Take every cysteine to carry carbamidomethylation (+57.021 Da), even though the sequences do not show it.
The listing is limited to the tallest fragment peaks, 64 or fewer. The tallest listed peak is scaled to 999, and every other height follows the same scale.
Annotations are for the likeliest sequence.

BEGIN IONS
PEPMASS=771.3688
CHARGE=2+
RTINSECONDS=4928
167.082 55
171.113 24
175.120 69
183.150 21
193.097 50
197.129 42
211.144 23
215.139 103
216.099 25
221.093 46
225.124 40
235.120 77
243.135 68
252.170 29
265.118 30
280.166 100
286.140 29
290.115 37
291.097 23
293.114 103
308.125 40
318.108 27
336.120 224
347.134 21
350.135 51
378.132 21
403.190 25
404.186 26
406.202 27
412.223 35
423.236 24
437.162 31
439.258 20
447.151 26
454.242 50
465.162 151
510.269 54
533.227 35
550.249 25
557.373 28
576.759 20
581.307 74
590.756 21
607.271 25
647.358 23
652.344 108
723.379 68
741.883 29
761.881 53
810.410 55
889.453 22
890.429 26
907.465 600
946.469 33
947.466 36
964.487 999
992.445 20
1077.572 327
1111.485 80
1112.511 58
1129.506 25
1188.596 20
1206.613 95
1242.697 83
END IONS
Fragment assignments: 171.113 (int(LG)); 175.120 (y(1)); 193.097 (int(GY-CO)); 215.139 (int(EL-CO)); 221.093 (int(GY)); 225.124 (int(EL-H2O)); 243.135 (int(EL)); 265.118 (int(YE-CO)); 293.114 (int(YE)); 308.125 (a(3)); 318.108 (b(3)-H2O); 336.120 (b(3)); 350.135 (int(GYE)); 406.202 (int(YEL)); 423.236 (y(3)); 447.151 (b(4)-H2O); 465.162 (b(4)); 510.269 (y(4)); 581.307 (y(5)); 652.344 (y(6)); 723.379 (y(7)); 810.410 (y(8)); 889.453 (y(9)-H2O); 907.465 (y(9)); 946.469 (y(10)-H2O); 947.466 (y(10)-NH3); 964.487 (y(10)); 1077.572 (y(11)); 1188.596 (y(12)-H2O); 1206.613 (y(12))
Leading candidate: N[Deamidated]GYELGPSAAASFTR, firm, 98%
Modifications: deamidation on N1
Molecular formula: C67H100N18O24
Calculated mass: 1540.7158 Da
Mass error: +4.7 ppm
Intensity explained: 74%
Protein's organism: Bombyx mori
Precursor neutral mass: 1540.723 Da
Stretches of unproven order: N1-Y3, F13-T14

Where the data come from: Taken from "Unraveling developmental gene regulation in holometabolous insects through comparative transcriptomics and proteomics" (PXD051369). The material is from Bombyx mori. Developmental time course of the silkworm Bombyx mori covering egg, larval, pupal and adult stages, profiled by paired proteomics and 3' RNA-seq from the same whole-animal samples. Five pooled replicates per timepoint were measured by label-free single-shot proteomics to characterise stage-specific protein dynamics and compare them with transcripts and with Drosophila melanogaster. Conditions of this sample: material: whole animal; time: pupa, day 3 post-pupation; stage: pupa. Proteins were cut into peptides with trypsin. For these measurements the instrument was Orbitrap Exploris 480 and fragmentation was done by HCD.